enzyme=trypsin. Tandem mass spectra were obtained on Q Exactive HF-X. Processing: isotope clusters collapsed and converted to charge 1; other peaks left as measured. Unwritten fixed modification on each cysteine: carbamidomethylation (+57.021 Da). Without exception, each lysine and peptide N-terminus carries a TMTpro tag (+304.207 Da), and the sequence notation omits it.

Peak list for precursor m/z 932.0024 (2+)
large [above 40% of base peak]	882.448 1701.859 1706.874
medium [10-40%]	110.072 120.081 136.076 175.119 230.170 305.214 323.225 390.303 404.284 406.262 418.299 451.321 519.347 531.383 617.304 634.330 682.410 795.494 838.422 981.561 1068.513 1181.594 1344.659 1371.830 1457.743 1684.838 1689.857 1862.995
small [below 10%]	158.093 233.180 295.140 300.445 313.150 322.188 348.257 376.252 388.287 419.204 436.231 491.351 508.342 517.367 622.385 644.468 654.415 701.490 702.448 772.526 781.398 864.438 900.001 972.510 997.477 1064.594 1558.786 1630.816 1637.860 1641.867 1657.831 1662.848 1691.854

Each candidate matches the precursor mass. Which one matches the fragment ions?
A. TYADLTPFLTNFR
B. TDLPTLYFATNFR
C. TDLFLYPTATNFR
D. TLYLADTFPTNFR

Option D, TLYLADTFPTNFR.

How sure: secure, 99%
Identified fragments:
y1+ +R	175.119
y2+ +F	322.188
y3+ +N	436.231
y5+ +PT	634.330
y6+ +F	781.398
y7+ +T	882.448
y8+ +D	997.477
y9+ +A	1068.513
y10+ +L	1181.594
y11+ +Y	1344.659
y12+ +L	1457.743
b1+ +T	406.262
b2+ +L	519.347
b3+ +Y	682.410
b4+ +L	795.494
b6+ +AD	981.561
y1-NH3+	158.093
y3-NH3+	419.204
y5-NH3+	617.304
y7-H2O+	864.438
b7-H2O+	1064.594
a2+	491.351
a3+	654.415
p+	1862.995
internal-PTN-H2O	295.140
internal-PTN	313.150
imm. F	120.081
imm. Y	136.076
intact tag	305.214